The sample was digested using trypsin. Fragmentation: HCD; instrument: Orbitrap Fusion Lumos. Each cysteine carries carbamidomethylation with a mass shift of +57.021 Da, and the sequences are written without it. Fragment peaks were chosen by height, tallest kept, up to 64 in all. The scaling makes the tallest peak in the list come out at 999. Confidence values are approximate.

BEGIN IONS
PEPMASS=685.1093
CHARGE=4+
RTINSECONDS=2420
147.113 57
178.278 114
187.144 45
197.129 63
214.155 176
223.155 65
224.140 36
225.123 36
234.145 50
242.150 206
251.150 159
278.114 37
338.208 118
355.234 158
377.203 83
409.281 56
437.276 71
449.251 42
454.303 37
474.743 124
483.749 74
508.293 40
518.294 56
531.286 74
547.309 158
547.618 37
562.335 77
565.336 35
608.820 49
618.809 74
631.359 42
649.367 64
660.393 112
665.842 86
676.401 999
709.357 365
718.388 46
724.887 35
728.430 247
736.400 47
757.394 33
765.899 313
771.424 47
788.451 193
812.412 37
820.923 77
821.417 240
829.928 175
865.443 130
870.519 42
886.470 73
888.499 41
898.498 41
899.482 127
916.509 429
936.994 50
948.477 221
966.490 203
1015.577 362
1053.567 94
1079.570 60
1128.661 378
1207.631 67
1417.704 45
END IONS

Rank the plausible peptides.
HLPTISSETLQLSNYSTHPIGNLSK - 0.99

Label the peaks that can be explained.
[(147.11, "y1"), (234.15, "y2"), (518.29, "y5"), (728.43, "y7"), (1053.57, "y10"), (608.82, "y11^2+"), (665.84, "y12^2+"), (1417.70, "y13"), (709.36, "y13^2+"), (765.90, "y14^2+"), (829.93, "y15^2+"), (886.47, "y16^2+"), (936.99, "y17^2+"), (251.15, "b2"), (449.25, "b4"), (562.34, "b5"), (649.37, "b6"), (736.40, "b7"), (865.44, "b8"), (966.49, "b9"), (483.75, "b9^2+"), (1079.57, "b10"), (1207.63, "b11"), (820.92, "y15-H2O^2+"), (821.42, "y15-NH3^2+"), (631.36, "b6-H2O"), (718.39, "b7-H2O"), (948.48, "b9-H2O"), (474.74, "b9-H2O^2+"), (531.29, "b10-H2O^2+"), (223.16, "a2"), (278.11, "internal-NY")]
Likely also present: QLLVQQLGLTEK/2 at m/z 685.41, with b2 242.15, b3 355.23, y3 377.20, b4 454.30, y5 547.31, y6 660.39, y7 788.45, y8 916.51, y9 1015.58, y10 1128.66